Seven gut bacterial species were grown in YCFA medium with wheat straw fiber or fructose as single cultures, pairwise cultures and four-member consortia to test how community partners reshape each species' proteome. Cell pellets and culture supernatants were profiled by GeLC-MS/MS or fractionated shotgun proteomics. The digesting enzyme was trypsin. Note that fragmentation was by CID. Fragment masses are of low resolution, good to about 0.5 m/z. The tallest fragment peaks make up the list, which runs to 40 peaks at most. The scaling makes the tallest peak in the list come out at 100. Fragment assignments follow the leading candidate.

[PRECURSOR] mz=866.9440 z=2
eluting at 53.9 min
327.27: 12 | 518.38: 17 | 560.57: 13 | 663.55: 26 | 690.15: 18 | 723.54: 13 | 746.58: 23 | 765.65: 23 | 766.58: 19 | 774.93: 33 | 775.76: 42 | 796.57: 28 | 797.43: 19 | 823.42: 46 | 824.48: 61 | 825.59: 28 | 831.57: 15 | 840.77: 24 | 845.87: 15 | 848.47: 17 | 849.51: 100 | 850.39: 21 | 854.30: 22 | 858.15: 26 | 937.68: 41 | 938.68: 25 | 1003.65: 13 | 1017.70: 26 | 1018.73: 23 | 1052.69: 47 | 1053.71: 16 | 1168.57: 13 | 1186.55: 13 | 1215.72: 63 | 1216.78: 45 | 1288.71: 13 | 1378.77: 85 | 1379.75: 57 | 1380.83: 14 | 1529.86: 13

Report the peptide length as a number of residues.
15 residues in total.

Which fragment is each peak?
327.27 is a4+ | 518.38 is b5+ | 560.57 is y5+ | 663.55 is b6-H2O+ | 690.15 is y11++ | 723.54 is y6+ | 746.58 is y12++ | 765.65 is b13++ | 774.93 is y13++ | 796.57 is b7+ | 823.42 is y14++ | 824.48 is y7+ | 825.59 is y7+ isotope | 858.15 is precursor-H2O++ | 937.68 is y8+ | 938.68 is y8+ isotope | 1052.69 is y9+ | 1053.71 is y9+ isotope | 1215.72 is y10+ | 1216.78 is y10+ isotope | 1288.71 is b11+ | 1378.77 is y11+ | 1379.75 is y11+ isotope | 1529.86 is b13+

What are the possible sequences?
  SPGIYYDITYDKLGK | 99%

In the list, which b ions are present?
b5, b7, b11 and b13.